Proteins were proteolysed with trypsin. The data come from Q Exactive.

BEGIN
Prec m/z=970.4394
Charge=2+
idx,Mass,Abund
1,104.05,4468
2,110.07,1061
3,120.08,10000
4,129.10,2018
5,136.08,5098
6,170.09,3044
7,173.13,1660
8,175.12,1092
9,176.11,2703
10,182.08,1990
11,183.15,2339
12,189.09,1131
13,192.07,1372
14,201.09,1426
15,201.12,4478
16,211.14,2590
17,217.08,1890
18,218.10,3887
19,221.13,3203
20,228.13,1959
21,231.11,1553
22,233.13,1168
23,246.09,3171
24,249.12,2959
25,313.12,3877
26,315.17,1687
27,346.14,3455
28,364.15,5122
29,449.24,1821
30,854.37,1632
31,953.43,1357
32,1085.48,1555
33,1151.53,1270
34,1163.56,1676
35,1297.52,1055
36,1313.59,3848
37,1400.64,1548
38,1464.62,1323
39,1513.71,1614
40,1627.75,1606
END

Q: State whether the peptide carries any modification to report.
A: Nope.

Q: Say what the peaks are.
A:
182.08  y1 +Y
313.12  y2 +M
249.12  b2 +FT
364.15  b3 +D
1085.48  b9
1313.59  b11 +VE
1400.64  b12 +S
1513.71  b13 +L
1627.75  b14 +N
231.11  b2-H2O
346.14  b3-H2O
953.43  b8-NH3
221.13  a2
173.13  int(IS-CO)
189.09  int(TD-CO)
201.12  int(IS)
217.08  int(TD)
218.10  int(NM-CO)
228.13  int(LN)
246.09  int(NM)
315.17  int(SLN)
104.05  imm(M)
120.08  imm(F)
136.08  imm(Y)

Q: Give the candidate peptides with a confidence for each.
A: FTDISSYRDVESLNMY, 99%

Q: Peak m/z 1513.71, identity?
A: The peak at m/z 1513.71 belongs to b13, i.e. the first 13 residues (FTDISSYRDVESL), charge 1+.

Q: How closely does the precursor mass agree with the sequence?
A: Taking 970.4407 as the calculated m/z, the error equals -1.4 ppm.

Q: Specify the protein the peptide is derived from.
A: Trehalose-6-phosphate hydrolase (treA, P39795), residues 377 to 392.

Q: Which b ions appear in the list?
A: b2, b3, b9, b11, b12, b13 and b14.